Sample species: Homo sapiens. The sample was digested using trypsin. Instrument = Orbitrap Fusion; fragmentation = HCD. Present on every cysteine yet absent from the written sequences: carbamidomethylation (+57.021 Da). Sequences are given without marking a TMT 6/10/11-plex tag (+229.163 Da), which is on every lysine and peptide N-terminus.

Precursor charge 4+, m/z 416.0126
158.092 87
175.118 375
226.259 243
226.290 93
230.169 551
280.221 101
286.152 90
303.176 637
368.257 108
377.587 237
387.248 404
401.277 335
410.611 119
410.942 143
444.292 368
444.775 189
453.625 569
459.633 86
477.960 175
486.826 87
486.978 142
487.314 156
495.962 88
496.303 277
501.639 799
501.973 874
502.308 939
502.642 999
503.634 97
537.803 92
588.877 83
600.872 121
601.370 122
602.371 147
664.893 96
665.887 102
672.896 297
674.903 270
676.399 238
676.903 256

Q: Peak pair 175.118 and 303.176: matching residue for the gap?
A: The residue mass of glutamine (Q) is 128.059, which matches the gap of 128.058.

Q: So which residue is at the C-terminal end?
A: Arginine, i.e. R.

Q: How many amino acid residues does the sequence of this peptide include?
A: The peptide has 8 residues.

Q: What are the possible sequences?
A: KADKVEQR
Conf.: 0.99

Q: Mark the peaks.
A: 303.18 = y2, 453.63 = b6(3+), 230.17 = cleaved tag, 387.25 = b3(2+), 175.12 = y1, 377.59 = b4(3+), 444.78 = y5(2+), 410.94 = b5(3+) iso1, 410.61 = b5(3+), 537.80 = y7(2+), 286.15 = y2-17, 158.09 = y1-17